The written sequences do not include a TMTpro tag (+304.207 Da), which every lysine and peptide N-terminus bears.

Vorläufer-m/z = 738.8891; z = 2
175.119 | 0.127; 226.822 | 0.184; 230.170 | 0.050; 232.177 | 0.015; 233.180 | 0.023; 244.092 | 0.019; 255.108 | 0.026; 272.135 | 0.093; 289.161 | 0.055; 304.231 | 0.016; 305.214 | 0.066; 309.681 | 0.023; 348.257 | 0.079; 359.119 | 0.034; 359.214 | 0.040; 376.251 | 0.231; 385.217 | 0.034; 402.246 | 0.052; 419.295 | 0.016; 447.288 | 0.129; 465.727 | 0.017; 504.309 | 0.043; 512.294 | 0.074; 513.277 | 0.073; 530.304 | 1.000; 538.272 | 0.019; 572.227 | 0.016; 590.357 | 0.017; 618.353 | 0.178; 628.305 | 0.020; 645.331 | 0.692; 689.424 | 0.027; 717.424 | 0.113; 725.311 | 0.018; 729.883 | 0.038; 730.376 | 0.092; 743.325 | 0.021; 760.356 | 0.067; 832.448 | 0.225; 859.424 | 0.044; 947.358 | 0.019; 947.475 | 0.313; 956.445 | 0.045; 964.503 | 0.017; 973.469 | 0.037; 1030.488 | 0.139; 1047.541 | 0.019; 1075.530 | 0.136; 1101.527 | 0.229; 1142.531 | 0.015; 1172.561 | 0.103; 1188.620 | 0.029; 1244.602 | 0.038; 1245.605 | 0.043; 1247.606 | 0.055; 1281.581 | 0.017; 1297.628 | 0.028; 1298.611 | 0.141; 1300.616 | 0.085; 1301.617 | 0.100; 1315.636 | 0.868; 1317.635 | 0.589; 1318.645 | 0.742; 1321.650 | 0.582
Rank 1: AAGNVDDQINR (0.99)
PTMs: only the fixed ones
Precursor error: -1.1 ppm
Matched intensity: 54%
Cleavages seen: 10 of 10
Measured neutral mass: 1475.764 Da
Explained peaks:
m/z 175.12: y_1
m/z 289.16: y_2
m/z 402.25: y_3
m/z 530.30: y_4
m/z 645.33: y_5
m/z 760.36: y_6
m/z 859.42: y_7
m/z 973.47: y_8
m/z 1030.49: y_9
m/z 1101.53: y_10
m/z 376.25: b_1
m/z 447.29: b_2
m/z 504.31: b_3
m/z 618.35: b_4
m/z 717.42: b_5
m/z 832.45: b_6
m/z 947.48: b_7
m/z 1075.53: b_8
m/z 1188.62: b_9
m/z 272.14: y_2-NH3
m/z 385.22: y_3-NH3
m/z 512.29: y_4-H2O
m/z 513.28: y_4-NH3
m/z 628.31: y_5-NH3
m/z 743.33: y_6-NH3
m/z 956.45: y_8-NH3
m/z 348.26: a_1
m/z 419.30: a_2
m/z 590.36: a_4
m/z 689.42: a_5
m/z 1047.54: a_8
m/z 729.88: prec-H2O++
m/z 730.38: prec-NH3++
m/z 244.09: int(DQ)
m/z 359.12: int(DDQ)
m/z 305.21: tag ion

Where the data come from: The proteins had been digested by trypsin. The mass spectrometer used for acquisition was Orbitrap Fusion Lumos.